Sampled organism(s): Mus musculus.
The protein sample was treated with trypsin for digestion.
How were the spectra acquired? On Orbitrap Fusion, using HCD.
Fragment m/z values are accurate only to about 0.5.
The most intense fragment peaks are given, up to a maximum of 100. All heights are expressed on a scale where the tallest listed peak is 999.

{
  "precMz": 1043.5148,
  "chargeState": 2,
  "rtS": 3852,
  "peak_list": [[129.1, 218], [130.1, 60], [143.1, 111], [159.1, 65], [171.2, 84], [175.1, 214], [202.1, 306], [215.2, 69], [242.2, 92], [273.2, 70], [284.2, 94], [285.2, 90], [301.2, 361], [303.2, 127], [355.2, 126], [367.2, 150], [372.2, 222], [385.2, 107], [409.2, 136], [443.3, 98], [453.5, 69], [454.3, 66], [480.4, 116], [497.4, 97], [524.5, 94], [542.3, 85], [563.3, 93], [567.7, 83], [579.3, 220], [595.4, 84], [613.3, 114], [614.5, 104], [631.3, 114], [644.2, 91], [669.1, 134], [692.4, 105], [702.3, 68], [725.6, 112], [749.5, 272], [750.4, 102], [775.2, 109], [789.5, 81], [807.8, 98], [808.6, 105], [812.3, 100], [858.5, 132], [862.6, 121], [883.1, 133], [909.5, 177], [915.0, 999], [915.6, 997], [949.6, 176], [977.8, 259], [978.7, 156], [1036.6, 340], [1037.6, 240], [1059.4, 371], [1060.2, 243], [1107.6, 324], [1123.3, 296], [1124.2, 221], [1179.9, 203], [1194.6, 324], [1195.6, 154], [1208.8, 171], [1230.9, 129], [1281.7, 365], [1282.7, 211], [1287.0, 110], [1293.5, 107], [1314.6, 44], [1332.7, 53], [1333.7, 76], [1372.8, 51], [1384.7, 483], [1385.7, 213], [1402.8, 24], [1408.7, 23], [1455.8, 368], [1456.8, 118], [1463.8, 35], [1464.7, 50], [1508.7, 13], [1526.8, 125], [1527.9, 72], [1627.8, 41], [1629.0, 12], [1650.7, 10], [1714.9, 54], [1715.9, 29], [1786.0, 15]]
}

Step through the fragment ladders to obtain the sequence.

Converting the precursor at m/z 1043.5148 (2+) to neutral mass gives 2085.015 Da.

y series (read from the C-terminus; start 19.018, water plus a proton):
y1 175.1: +156.1 = R
y ion 409.2: +234.1 = a gap, left open
y ion 579.3: +170.1 = possibly A + V, or G + L/I (order not shown)
y ion 692.4: +113.1 = L/I
y ion 749.5: +57.1 = G
y ion 862.6: +113.1 = L/I
y ion 949.6: +87.0 = S
y ion 1036.6: +87.0 = S
y ion 1107.6: +71.0 = A
y ion 1194.6: +87.0 = S
y ion 1281.7: +87.1 = S
y ion 1384.7: +103.0 = C
y ion 1455.8: +71.1 = A
y ion 1526.8: +71.0 = A
y ion 1627.8: +101.0 = T
y ion 1714.9: +87.1 = S
Final y -> MH+: 371.1 = a gap, left open

b ions in order from the N-terminus, measured from a proton (1.007):
b2 202.1: +201.1 = possibly N + S (order not shown)
b3 301.2: +99.1 = V
b4 372.2: +71.0 = A
b ion 631.3: +259.1 = possibly C + R, or K/Q + M (order not shown)
b ion 702.3: +71.0 = A

These steps get as far as <201.1>VASTAACSSASSLGL<170.1><234.1>R, leaving the gaps open. Mass does not tell L from I, so L stands for either.

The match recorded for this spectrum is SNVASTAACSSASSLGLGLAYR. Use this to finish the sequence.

201.1 Da is SN, whose residues add up to 201.075.
170.1 Da is GL, whose residues add up to 170.106.
234.1 Da is AY, whose residues add up to 234.100.
Total: 2085.016 Da calculated, 2085.015 Da from the precursor.

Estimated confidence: firm, 99%
What each peak is:
1384.7 → y14
1455.8 → y15
1281.7 → y13
301.2 → b3
1036.6 → y10
1107.6 → y11
1194.6 → y12
202.1 → b2
749.5 → y7
1037.6 → y10 13C
372.2 → b4
579.3 → y5
175.1 → y1
1385.7 → y14 13C
1282.7 → y13 13C
949.6 → y9
1195.6 → y12 13C
409.2 → y3
355.2 → b4-NH3
1526.8 → y16
862.6 → y8
1456.8 → y15 13C
613.3 → b7-H2O
631.3 → b7
692.4 → y6
750.4 → y7 13C
284.2 → b3-NH3
542.3 → b6-H2O
1527.9 → y16 13C
273.2 → a3
702.3 → b8
1714.9 → y18
1627.8 → y17
1715.9 → y18 13C
1508.7 → y16-H2O
1629.0 → y17 13C